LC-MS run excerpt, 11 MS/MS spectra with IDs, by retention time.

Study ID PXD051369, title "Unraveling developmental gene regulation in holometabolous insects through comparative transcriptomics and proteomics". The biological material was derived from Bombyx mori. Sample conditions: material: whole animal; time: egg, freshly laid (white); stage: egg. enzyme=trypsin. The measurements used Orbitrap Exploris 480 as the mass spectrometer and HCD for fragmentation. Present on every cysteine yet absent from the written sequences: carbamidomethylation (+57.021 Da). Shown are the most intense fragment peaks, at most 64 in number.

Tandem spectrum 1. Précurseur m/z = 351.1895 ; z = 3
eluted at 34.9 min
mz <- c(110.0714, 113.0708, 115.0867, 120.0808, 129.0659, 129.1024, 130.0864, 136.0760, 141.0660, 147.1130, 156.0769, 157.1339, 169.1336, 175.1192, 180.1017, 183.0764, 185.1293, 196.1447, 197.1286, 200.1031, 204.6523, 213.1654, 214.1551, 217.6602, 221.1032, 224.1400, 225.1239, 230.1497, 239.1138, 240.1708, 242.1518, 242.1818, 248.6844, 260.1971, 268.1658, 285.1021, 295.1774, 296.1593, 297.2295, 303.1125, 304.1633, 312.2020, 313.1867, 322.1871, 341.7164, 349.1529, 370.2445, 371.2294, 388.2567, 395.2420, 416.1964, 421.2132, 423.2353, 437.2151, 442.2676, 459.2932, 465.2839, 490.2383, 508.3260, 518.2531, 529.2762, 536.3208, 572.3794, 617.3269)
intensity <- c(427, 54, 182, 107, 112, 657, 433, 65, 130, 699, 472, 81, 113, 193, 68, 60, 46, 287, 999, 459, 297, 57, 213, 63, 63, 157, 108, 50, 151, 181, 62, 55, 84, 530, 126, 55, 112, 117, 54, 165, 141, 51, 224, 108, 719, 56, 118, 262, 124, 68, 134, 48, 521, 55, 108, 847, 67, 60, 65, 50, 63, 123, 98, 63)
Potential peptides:
  LPSHVVDER - 90%
Share of listed intensity explained: 7%; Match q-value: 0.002; Source protein: Cytochrome b-c1 complex subunit 7 (uccr, Q19P02); Taxon: Bombyx mori; Neutral mass: 1050.547 Da; Order not fixed by the main ion series: L1-P2, S3-H4, V6-D7
Fragment annotation: 110.0714 Imm-H, 175.1192 y1, 304.1633 y2, 421.2132 y7^2+, 518.2531 y4, 617.3269 y5

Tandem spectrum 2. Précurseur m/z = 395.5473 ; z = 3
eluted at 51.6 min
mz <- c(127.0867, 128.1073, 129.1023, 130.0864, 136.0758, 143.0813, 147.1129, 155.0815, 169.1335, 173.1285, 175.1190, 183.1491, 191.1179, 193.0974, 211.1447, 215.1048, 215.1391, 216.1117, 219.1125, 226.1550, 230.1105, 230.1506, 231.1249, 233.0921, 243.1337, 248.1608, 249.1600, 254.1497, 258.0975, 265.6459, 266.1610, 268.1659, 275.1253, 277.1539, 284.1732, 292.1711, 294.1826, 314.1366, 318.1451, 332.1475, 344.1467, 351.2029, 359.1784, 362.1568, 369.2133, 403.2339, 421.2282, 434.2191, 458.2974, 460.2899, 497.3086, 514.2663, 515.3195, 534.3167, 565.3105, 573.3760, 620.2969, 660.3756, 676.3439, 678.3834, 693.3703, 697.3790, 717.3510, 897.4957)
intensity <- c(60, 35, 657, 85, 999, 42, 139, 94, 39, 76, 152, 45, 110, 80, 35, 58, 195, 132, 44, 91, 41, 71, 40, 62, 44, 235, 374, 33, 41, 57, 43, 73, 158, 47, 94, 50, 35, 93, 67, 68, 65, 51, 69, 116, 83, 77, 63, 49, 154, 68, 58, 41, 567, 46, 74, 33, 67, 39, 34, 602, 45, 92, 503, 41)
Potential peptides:
  LEPKPWMQR - 90%
Share of listed intensity explained: 14%; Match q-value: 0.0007; Source protein: Sidoreflexin (A0A8R1WJR2); Taxon: Bombyx mori; Neutral mass: 1183.620 Da; Order not fixed by the main ion series: L1-E2, P3-K4, M7-Q8
Fragment annotation: 175.1190 y1, 215.1391 a2, 243.1337 b2, 359.1784 y5^2+, 434.2191 y3, 620.2969 y4, 717.3510 y5

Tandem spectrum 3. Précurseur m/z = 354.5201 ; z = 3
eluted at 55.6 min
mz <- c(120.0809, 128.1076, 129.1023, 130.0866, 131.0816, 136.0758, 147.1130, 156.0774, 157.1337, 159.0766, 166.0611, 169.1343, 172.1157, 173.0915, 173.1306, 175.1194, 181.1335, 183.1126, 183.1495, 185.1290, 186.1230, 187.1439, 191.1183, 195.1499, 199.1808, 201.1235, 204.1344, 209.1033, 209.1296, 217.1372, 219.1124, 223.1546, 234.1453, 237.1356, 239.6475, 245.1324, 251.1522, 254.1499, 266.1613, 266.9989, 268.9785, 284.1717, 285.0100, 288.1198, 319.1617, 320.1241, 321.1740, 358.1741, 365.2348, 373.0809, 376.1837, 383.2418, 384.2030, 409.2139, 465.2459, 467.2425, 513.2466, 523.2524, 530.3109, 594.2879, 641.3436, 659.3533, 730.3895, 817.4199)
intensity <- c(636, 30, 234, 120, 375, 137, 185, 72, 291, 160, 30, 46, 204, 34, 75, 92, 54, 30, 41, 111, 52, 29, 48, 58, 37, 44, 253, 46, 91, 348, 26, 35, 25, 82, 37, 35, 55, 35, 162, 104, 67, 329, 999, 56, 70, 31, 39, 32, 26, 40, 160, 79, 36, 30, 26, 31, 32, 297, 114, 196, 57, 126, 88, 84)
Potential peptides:
  MLSAEFVHK - 99%
Share of listed intensity explained: 37%; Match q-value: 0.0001; Source protein: Trifunctional purine biosynthetic protein adenosine-3 (A0A8R1WJ54); Taxon: Bombyx mori; Neutral mass: 1060.538 Da; Order not fixed by the main ion series: M1-L2
Fragment annotation: 120.0809 Imm-F, 129.1023 y1-H2O, 130.0866 y1-NH3, 147.1130 y1, 217.1372 a2, 245.1324 b2, 266.1613 y2-H2O, 284.1717 y2, 288.1198 internal SAE, 321.1740 y5-H2O^2+, 383.2418 y3, 384.2030 internal FVH, 409.2139 y7^2+, 513.2466 internal EFVH, 530.3109 y4, 641.3436 y5-H2O, 659.3533 y5, 730.3895 y6, 817.4199 y7

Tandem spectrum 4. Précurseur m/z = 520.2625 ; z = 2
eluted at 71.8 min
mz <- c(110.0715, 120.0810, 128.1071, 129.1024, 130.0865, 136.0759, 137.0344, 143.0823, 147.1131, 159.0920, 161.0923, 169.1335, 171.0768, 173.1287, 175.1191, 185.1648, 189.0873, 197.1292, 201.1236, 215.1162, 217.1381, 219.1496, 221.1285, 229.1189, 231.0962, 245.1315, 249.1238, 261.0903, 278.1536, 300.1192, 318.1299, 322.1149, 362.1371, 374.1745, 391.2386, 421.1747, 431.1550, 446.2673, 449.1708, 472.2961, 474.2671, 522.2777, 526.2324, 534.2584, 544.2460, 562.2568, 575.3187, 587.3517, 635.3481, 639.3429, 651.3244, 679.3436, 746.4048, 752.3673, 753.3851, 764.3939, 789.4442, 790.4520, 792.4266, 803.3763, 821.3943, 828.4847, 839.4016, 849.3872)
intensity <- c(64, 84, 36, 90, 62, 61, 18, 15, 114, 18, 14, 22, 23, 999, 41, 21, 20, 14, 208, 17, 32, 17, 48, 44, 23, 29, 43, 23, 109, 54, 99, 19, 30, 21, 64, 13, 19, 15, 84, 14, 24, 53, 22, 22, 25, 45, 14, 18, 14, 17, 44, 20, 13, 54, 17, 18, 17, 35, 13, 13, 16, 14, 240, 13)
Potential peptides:
  SLSTEMLMK - 99%
Share of listed intensity explained: 71%; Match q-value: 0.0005; Source protein: Citrate synthase (101737646, A0A8R1WJA5); Taxon: Bombyx mori; Neutral mass: 1038.510 Da; Order not fixed by the main ion series: S1-L2
Fragment annotation: 129.1024 y1-H2O, 130.0865 y1-NH3, 147.1131 y1, 161.0923 internal ST-CO, 171.0768 internal ST-H2O, 173.1287 a2, 189.0873 internal ST, 201.1236 b2, 217.1381 internal ML-CO, 231.0962 internal TE, 245.1315 internal ML, 261.0903 internal EM, 278.1536 y2, 300.1192 internal STE-H2O, 318.1299 internal STE, 362.1371 internal TEM, 374.1745 internal EML, 391.2386 y3, 449.1708 internal STEM, 522.2777 y4, 651.3244 y5, 752.3673 y6, 821.3943 y7-H2O, 839.4016 y7

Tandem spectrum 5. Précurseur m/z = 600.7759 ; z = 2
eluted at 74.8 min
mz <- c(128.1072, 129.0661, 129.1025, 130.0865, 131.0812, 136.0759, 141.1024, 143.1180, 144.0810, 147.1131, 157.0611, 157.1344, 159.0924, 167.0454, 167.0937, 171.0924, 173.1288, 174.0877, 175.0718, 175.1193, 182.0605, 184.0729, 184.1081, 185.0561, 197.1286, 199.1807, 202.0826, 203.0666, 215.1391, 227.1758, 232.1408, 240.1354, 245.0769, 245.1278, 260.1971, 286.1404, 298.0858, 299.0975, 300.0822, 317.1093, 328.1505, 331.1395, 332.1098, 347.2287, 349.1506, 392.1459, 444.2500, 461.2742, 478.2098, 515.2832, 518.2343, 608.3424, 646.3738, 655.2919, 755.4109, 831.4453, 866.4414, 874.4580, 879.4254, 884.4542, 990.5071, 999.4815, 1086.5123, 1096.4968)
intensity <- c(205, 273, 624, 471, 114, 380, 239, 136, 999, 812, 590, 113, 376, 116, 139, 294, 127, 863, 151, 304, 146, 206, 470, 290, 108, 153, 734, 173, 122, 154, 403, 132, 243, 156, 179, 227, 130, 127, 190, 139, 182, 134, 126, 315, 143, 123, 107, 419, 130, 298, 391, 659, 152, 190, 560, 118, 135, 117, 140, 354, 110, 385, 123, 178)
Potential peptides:
  NSDEFFNSIK - 90%
Share of listed intensity explained: 50%; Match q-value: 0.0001; Source protein: Serpin-28 (100272192, C0J8H7); Taxon: Bombyx mori; Neutral mass: 1199.537 Da; Order not fixed by the main ion series: none
Fragment annotation: 129.1025 y1-H2O, 130.0865 y1-NH3, 147.1131 y1, 174.0877 a2, 175.0718 internal SD-CO, 184.0729 b2-H2O, 185.0561 b2-NH3, 202.0826 b2, 203.0666 internal SD, 245.0769 internal DE, 260.1971 y2, 299.0975 b3-H2O, 300.0822 b3-NH3, 317.1093 b3, 331.1395 internal FNS-H2O, 332.1098 internal SDE, 347.2287 y3, 349.1506 internal FNS, 392.1459 internal DEF, 444.2500 y4-NH3, 461.2742 y4, 608.3424 y5, 755.4109 y6, 866.4414 y7-H2O, 884.4542 y7, 999.4815 y8, 1086.5123 y9

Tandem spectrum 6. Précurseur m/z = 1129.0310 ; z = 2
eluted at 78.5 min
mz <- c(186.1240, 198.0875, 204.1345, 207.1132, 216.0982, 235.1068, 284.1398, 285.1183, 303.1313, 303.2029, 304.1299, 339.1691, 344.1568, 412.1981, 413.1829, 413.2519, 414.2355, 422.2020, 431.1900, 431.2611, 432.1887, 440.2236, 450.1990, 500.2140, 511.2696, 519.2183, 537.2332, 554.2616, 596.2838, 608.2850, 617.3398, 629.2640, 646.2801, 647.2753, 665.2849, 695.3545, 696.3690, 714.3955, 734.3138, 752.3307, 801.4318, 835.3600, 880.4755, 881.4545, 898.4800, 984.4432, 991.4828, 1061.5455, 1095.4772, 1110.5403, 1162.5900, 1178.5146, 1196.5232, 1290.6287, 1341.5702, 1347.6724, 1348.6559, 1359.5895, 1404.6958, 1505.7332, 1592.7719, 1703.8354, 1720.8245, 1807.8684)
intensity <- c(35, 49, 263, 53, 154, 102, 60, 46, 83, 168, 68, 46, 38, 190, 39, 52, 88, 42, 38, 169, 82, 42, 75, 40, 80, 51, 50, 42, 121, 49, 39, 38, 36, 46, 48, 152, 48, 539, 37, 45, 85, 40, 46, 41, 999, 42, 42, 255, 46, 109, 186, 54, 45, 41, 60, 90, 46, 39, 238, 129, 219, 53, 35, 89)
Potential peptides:
  FSSQSQSTGGQTYPSPWQVGK - 99%
Share of listed intensity explained: 89%; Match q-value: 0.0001; Neutral mass: 2256.047 Da; Order not fixed by the main ion series: F1-S2, S3-Q4, G10-Q11, G20-K21
Fragment annotation: 186.1240 y2-H2O, 198.0875 internal SQ-H2O, 204.1345 y2, 207.1132 a2, 216.0982 internal SQ, 235.1068 b2, 284.1398 internal PW, 285.1183 internal SSQ-H2O, 303.1313 internal SSQ, 303.2029 y3, 304.1299 b3-H2O, 344.1568 internal QSQ, 412.1981 internal PWQ, 413.2519 y4-H2O, 414.2355 y4-NH3, 422.2020 a4, 431.1900 internal SQSQ, 431.2611 y4, 432.1887 b4-H2O, 450.1990 b4, 511.2696 internal PWQV, 519.2183 b5-H2O, 537.2332 b5, 596.2838 internal PSPWQ, 617.3398 y5, 647.2753 b6-H2O, 665.2849 b6, 695.3545 internal PSPWQV, 714.3955 y6, 734.3138 b7-H2O, 752.3307 b7, 801.4318 y7, 835.3600 b8-H2O, 880.4755 y8-H2O, 881.4545 y8-NH3, 898.4800 y8, 1061.5455 y9, 1095.4772 b11, 1162.5900 y10, 1178.5146 b12-H2O, 1196.5232 b12, 1341.5702 b13-H2O, 1347.6724 y12, 1359.5895 b13, 1404.6958 y13, 1505.7332 y14, 1592.7719 y15, 1720.8245 y16, 1807.8684 y17

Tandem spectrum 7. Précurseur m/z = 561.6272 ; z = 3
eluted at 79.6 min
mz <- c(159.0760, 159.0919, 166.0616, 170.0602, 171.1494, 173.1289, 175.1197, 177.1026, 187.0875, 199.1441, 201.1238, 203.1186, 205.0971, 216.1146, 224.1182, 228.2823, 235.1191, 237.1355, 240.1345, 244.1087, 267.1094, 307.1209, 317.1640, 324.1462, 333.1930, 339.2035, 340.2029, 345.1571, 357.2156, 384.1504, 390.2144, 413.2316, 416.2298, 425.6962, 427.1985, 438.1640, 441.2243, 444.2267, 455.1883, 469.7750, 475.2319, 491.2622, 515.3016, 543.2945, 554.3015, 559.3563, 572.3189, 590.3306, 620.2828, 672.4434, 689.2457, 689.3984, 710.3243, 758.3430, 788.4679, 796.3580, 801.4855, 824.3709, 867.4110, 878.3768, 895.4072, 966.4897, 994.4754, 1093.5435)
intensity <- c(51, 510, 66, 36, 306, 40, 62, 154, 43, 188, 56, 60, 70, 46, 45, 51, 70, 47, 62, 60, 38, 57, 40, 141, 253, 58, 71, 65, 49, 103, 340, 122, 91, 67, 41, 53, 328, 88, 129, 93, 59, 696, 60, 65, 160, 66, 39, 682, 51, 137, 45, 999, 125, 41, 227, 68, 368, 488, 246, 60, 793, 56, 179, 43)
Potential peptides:
  GFVHPGDNAVVVTGWK - 99%
Share of listed intensity explained: 77%; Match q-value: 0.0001; Neutral mass: 1681.860 Da; Order not fixed by the main ion series: G1-F2, V3-H4, P5-D7, W15-K16
Fragment annotation: 159.0760 internal TG, 159.0919 Imm-W, 171.1494 internal VV-CO, 173.1289 internal VT-CO, 177.1026 a2, 187.0875 b2-H2O, 199.1441 internal VV, 201.1238 internal VT, 205.0971 b2, 216.1146 internal GW-CO, 235.1191 internal HP, 237.1355 internal VH, 244.1087 internal GW, 333.1930 y2, 345.1571 internal TGW, 357.2156 internal VVTG, 384.1504 internal PGDN, 390.2144 y3, 413.2316 a4, 441.2243 b4, 444.2267 internal VTGW, 455.1883 internal PGDNA, 491.2622 y4, 572.3189 y5-H2O, 590.3306 y5, 689.3984 y6, 710.3243 b7, 788.4679 y7, 824.3709 b8, 867.4110 a9, 878.3768 b9-NH3, 895.4072 b9, 994.4754 b10, 1093.5435 b11

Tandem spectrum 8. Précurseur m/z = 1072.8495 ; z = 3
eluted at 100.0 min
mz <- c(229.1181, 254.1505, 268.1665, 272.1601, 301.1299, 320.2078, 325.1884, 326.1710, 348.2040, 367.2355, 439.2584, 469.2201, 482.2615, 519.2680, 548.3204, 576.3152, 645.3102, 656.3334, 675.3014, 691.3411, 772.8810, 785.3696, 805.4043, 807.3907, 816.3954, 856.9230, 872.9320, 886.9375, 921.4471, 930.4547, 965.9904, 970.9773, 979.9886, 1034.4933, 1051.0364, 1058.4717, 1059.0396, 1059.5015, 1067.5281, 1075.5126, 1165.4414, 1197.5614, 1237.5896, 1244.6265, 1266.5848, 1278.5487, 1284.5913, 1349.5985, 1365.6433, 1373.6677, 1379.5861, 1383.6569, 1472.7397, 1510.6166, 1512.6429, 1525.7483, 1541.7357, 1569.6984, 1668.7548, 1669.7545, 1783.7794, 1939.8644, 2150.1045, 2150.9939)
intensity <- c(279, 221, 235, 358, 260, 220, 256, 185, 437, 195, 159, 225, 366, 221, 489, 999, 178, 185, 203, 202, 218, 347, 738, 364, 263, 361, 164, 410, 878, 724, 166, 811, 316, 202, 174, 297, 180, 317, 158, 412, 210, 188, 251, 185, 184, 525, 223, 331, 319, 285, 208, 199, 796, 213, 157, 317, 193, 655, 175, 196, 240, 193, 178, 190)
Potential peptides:
  VATLDDQPNLPIGVDVGYAGYGTDEHGGVMR - 90%
Share of listed intensity explained: 31%; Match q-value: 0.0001; Source protein: Scolexin (100101171, Q1HPY5); Taxon: Bombyx mori; Neutral mass: 3215.527 Da; Order not fixed by the main ion series: V1-T3, L4-Q7, P8-L10, P11-I12, G13-V14, G20-Y21, G22-D24, G27-R31
Fragment annotation: 254.1505 b3-H2O, 268.1665 internal PIG, 272.1601 b3, 325.1884 internal PNL, 367.2355 b4-H2O, 482.2615 b5-H2O, 519.2680 y5, 656.3334 y6, 675.3014 y13^2+, 785.3696 y7, 1058.4717 y10, 1067.5281 b10, 1075.5126 y21^2+, 1237.5896 y24^2+, 1278.5487 y12, 1349.5985 y13, 1512.6429 y14, 1569.6984 y15, 1668.7548 y16, 1669.7545 y16 isotope, 1783.7794 y17, 1939.8644 y19

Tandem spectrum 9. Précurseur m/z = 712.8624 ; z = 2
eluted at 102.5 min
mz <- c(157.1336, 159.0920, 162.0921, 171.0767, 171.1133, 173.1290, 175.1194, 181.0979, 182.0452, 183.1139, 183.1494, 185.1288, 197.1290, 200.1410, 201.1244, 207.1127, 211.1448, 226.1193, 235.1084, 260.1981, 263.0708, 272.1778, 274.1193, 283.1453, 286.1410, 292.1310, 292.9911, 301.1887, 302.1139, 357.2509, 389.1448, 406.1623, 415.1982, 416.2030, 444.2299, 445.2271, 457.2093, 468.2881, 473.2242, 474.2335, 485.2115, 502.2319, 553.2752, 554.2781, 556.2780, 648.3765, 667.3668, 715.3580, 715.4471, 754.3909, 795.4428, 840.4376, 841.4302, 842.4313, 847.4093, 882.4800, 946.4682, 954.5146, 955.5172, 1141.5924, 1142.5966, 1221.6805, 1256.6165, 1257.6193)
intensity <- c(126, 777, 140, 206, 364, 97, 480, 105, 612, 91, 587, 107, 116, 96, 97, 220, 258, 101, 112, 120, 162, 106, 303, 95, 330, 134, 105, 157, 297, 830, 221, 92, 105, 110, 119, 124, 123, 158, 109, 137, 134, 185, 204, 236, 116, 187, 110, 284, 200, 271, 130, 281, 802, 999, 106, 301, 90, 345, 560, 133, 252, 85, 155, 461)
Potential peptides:
  AVDWLSSLGYSAR - 90%
Share of listed intensity explained: 14%; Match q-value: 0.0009; Source protein: Heparanase (A0A8R1WL61); Taxon: Bombyx mori; Neutral mass: 1423.710 Da; Order not fixed by the main ion series: A1-V2, W4-L8, G9-A12
Fragment annotation: 159.0920 Imm-W, 171.1133 b2, 175.1194 y1, 286.1410 b3, 553.2752 y5

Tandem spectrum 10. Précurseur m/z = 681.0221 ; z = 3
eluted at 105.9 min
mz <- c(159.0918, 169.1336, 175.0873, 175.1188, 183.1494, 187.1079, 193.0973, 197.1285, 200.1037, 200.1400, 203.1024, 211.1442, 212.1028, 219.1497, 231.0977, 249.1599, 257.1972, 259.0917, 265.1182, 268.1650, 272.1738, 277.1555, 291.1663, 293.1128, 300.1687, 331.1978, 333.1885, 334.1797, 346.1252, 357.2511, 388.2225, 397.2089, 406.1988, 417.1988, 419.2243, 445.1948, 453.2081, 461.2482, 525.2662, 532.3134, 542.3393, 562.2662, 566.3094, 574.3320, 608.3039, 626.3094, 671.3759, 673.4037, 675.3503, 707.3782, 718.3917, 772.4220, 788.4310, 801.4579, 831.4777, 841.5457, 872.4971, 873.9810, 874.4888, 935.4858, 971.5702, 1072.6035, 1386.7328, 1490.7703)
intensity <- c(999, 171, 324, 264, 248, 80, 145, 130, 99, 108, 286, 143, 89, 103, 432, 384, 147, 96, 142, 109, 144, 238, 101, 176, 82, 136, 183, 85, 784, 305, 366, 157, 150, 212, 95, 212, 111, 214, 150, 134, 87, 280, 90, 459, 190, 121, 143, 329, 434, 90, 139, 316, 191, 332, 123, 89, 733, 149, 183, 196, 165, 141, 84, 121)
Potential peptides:
  TEDVPLGEQTVAQVLQSAR - 99%
Share of listed intensity explained: 41%; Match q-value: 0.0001; Neutral mass: 2040.044 Da; Order not fixed by the main ion series: T1-E2, P5-L6, G7-Q9, S17-A18
Fragment annotation: 175.1188 y1, 203.1024 a2, 231.0977 b2, 268.1650 internal PLG, 333.1885 y3, 346.1252 b3, 397.2089 internal PLGE, 417.1988 a4, 445.1948 b4, 461.2482 y4, 525.2662 internal PLGEQ, 574.3320 y5, 673.4037 y6, 675.3503 precursor-NH3^3+, 801.4579 y7, 872.4971 y8, 971.5702 y9, 1072.6035 y10, 1386.7328 y13

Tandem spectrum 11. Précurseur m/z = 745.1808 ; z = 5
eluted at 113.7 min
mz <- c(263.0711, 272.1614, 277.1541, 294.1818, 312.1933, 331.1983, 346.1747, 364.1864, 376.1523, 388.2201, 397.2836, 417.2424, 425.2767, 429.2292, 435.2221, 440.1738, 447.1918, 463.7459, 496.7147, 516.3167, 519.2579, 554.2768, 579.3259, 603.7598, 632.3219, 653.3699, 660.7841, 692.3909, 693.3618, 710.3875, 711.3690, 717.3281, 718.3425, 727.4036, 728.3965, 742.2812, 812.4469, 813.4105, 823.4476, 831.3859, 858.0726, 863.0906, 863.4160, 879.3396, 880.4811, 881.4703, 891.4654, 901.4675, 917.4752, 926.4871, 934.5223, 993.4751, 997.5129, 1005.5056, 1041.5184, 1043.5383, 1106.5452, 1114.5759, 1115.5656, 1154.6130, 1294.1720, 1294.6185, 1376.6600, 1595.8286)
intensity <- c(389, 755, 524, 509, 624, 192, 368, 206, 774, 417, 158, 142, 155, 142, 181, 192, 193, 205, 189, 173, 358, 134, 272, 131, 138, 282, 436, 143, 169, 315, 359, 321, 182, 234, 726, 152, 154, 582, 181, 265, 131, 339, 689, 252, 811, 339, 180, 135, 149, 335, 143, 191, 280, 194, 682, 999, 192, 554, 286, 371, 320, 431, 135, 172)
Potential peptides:
  YLSLAYPTIIPYDHNDHIVDNLLDICHVLER - 90%
Share of listed intensity explained: 41%; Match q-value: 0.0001; Source protein: AIMP2 thioredoxin-like domain-containing protein (101741291, A0A8R2APK7); Taxon: Bombyx mori; Neutral mass: 3720.868 Da; Order not fixed by the main ion series: Y1-L2, L4-Y6, P7-I10, P11-D13, H14-I18, V19-L22, L29-R31
Fragment annotation: 272.1614 internal SLA, 277.1541 b2, 294.1818 internal PTI-H2O, 312.1933 internal PTI, 346.1747 b3-H2O, 364.1864 b3, 376.1523 internal PYD, 417.2424 y3, 425.2767 internal PTII, 435.2221 internal SLAY, 463.7459 y7^2+, 516.3167 y4, 653.3699 y5, 693.3618 b6-H2O, 711.3690 b6, 742.2812 internal PYDHND, 813.4105 y6, 863.0906 y21^3+, 891.4654 b8-H2O, 926.4871 y7, 1041.5184 y8, 1106.5452 y18^2+, 1154.6130 y9, 1595.8286 y13